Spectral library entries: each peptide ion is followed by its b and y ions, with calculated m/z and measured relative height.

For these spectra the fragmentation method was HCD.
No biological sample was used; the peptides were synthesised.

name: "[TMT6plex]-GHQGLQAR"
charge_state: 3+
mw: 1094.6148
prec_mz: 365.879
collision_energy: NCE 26
Mz: [175.119,212.629,246.156,276.658,287.192,305.169,336.693,361.711,374.215,424.251,487.299,544.320,609.331,672.379]
ab: [230,380,290,330,210,619,100,90,430,979,280,999,80,250]
label: ["y1","b2++","y2","b3++","b1","b4++","y6++","b5++","y3","b2","y4","y5","b4","y6"]

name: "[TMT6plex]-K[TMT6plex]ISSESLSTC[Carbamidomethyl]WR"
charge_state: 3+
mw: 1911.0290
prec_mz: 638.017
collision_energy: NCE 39
Mz: [175.119,294.218,350.760,361.198,394.276,437.792,502.313,521.229,545.829,587.428,602.371,622.277,645.887,696.411,709.309,776.426,787.544,822.393,869.466,874.576,909.425,1003.619,1038.467,1090.651,1125.499,1203.735,1212.531,1325.615]
ab: [729,589,280,180,370,240,709,120,999,130,490,110,470,140,380,70,20,140,120,30,280,30,80,40,110,20,190,110]
label: ["y1","b1++","b2++","y2","b3++","b4++","b5++","y3","b6++","b1","b7++","y4","b8++","b9++","y5","b10++","b3","y6","b11++","b4","y7","b5","y8","b6","y9","b7","y10","y11"]

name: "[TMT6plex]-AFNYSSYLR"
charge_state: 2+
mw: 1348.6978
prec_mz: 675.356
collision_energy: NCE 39
Mz: [175.119,288.203,301.207,448.276,451.266,538.298,562.319,625.330,725.382,788.394,812.414,899.446,902.437,1049.505,1062.509,1175.593]
ab: [999,90,460,170,50,50,360,70,140,80,130,250,80,150,100,80]
label: ["y1","y2","b1","b2","y3","y4","b3","y5","b4","y6","b5","b6","y7","y8","b7","b8"]

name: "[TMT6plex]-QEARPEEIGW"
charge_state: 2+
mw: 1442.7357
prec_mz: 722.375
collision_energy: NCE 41
Mz: [205.097,262.119,358.229,470.756,487.271,535.277,558.308,591.819,730.341,886.442,940.505,957.479,1069.548,1086.521]
ab: [444,351,574,389,999,426,518,130,222,185,185,870,278,407]
label: ["y1","y2","b1","b6++","b2","b7++","b3","b8++","y6","y7","b6","y8","b7","y9"]

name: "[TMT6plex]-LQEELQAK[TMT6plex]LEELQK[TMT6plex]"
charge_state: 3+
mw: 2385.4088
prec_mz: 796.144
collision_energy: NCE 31
Mz: [343.254,376.276,471.313,504.334,600.355,617.418,673.426,699.922,708.945,729.398,746.461,756.464,772.974,820.985,829.516,875.504,885.506,894.038,942.048,958.559,970.541,988.588,1006.077,1022.588,1041.578]
ab: [619,650,254,428,301,619,285,951,333,365,619,856,349,698,602,539,824,349,491,507,254,333,396,999,174]
label: ["b1","y1","b2","y2","b3","y3","y7++","b8++","y8++","b4","y4","b9++","y9++","b10++","y10++","y5","b11++","y11++","b12++","y12++","b6","y6","b13++","y13++","b7"]

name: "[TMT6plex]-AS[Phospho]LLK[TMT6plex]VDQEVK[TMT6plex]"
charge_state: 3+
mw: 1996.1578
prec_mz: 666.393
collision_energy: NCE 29
Mz: [301.207,376.276,468.206,475.344,526.320,575.854,604.387,652.403,694.374,697.396,708.945,732.445,761.918,765.487,811.452,847.472,946.541]
ab: [210,619,210,250,370,430,220,599,110,140,330,999,180,639,130,210,140]
label: ["b1","y1","b2","y2","b5++","b6++","y3","y7++","b4","b8++","y8++","y4","b9++","y9++","b10++","y5","y6"]

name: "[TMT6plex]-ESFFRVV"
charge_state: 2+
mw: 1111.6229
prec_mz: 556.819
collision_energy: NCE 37
Mz: [118.086,217.155,359.213,373.256,446.245,448.745,498.279,520.324,593.313,667.393,740.382,754.425]
ab: [80,140,260,50,190,999,100,50,839,80,340,390]
label: ["y1","y2","b1","y3","b2","b5++","b6++","y4","b3","y5","b4","y6"]